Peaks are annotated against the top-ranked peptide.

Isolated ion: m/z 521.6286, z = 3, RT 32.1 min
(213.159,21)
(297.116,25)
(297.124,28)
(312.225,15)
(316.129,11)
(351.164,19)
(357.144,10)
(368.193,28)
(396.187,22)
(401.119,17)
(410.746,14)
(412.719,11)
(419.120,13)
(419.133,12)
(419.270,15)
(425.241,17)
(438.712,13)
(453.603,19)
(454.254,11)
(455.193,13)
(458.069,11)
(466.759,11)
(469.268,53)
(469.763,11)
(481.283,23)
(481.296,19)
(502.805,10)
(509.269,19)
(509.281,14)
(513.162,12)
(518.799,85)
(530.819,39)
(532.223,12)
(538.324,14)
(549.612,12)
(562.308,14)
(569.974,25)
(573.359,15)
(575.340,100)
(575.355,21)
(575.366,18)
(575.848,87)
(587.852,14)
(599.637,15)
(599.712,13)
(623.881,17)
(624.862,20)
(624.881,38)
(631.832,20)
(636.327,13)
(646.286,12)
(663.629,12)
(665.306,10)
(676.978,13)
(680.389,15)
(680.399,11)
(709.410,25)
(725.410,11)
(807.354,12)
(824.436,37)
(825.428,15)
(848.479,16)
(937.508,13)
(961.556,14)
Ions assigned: 297.116: b3-18; 312.225: int(VLV); 396.187: b4-18; 412.719: y8^2+; 469.268: y9^2+; 509.269: b5-18; 518.799: y10^2+; 575.340: y11^2+; 624.881: y12^2+; 680.389: y13-17^2+; 709.410: y7; 824.436: y8; 937.508: y9
Peptide call: EGQVLVLDGRGHLLG [fairly confident, 90%]
Mods: none | Elemental formula: C68H115N21O21 | Monoisotopic mass: 1561.8576 Da | Intensity explained: 35% | Bond coverage: 6 of 14 | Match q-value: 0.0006 | Order not shown by the fragments: E1-Q3, G9-G15

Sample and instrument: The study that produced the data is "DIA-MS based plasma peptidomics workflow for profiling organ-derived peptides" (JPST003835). Taxonomy: Mus musculus. Sample conditions: material: liver; extract: endogenous peptide extract. The peptides went into the measurement without being digested by a protease. Instrument = timsTOF HT.